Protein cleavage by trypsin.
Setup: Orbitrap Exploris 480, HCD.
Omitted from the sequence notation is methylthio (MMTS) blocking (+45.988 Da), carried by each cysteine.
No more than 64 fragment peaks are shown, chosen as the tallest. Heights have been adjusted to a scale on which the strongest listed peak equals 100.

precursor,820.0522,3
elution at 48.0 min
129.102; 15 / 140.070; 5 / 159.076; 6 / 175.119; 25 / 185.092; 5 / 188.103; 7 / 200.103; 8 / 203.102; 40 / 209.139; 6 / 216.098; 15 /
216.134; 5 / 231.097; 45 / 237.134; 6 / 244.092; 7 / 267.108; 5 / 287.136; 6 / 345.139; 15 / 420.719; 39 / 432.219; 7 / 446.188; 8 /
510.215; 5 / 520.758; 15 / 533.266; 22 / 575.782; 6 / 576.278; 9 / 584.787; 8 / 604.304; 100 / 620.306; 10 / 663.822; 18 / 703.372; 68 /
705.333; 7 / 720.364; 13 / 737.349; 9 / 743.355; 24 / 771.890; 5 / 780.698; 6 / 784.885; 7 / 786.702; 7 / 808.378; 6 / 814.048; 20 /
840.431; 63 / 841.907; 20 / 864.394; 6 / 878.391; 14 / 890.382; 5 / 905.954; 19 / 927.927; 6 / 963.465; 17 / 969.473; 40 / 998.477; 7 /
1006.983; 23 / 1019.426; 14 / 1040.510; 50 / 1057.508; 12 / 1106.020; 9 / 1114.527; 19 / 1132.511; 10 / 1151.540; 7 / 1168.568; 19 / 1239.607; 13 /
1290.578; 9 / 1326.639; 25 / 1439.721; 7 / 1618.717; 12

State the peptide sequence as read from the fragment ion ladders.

A neutral mass of 2457.135 Da follows from the precursor at m/z 820.0522 with charge 3+.

y series read C-terminus first; origin at water plus a proton (19.018):
y1 175.119: +156.101 = R
y3 432.219: +257.100 = a gap, perhaps A + W, or E + Q
y4 533.266: +101.047 = T
y5 604.304: +71.038 = A
y6 703.372: +99.068 = V
y7 840.431: +137.059 = H
y8 969.473: +129.042 = E
y9 1040.510: +71.037 = A
y10 1168.568: +128.058 = Q
y11 1239.607: +71.039 = A
y12 1326.639: +87.032 = S
y13 1439.721: +113.082 = L/I
Beyond the last y ion, up to the whole peptide (MH+): 1018.42 = an unassigned stretch

b-ion series, N-terminus onward, starting at 1.007 (a proton):
b2 231.097: +230.090 = a gap, perhaps E + T, or M + V
b3 345.139: +114.042 = N
b4 446.188: +101.049 = T
b 890.382: +444.194 = an unassigned stretch
b 1019.426: +129.044 = E
b 1132.511: +113.085 = L/I
b 1290.578: +158.067 = a gap, perhaps A + S, or G + T
b 1618.717: +328.139 = an unassigned stretch

These singly charged ions give only part of the sequence: {230.090}NT{444.194}ELSAQAEHVAT{257.100}R. Any L could be I.

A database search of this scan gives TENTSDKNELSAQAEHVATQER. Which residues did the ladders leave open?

TE weighs 230.090, for the gap of 230.090.
SDKN weighs 444.197, for the gap of 444.194.
QE weighs 257.101, for the gap of 257.100.
Total: 2457.137 Da calculated, 2457.135 Da from the precursor.

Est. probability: 99%
Fragment ions:
  175.119 y1
  432.219 y3
  533.266 y4
  604.304 y5
  703.372 y6
  840.431 y7
  420.719 y7 2+
  969.473 y8
  1040.510 y9
  520.758 y9 2+
  1168.568 y10
  584.787 y10 2+
  1239.607 y11
  620.306 y11 2+
  1326.639 y12
  663.822 y12 2+
  1439.721 y13
  720.364 y13 2+
  784.885 y14 2+
  841.907 y15 2+
  905.954 y16 2+
  963.465 y17 2+
  1006.983 y18 2+
  1057.508 y19 2+
  1114.527 y20 2+
  743.355 y20 3+
  231.097 b2
  345.139 b3
  446.188 b4
  890.382 b8
  1019.426 b9
  510.215 b9 2+
  1132.511 b10
  1290.578 b12
  1618.717 b15
  878.391 b16 2+
  927.927 b17 2+
  287.136 y2-NH3
  1151.540 y10-NH3
  575.782 y10-H2O 2+
  576.278 y10-NH3 2+
  998.477 y18-NH3 2+
  1106.020 y20-NH3 2+
  203.102 a2
  814.048 prec-H2O 3+
  159.076 int(SA)
  188.103 int(NT-CO)
  200.103 int(AQ)
  209.139 int(HV-CO)
  216.098 int(NT)
  237.134 int(HV)
  244.092 int(EN)
  267.108 int(EH)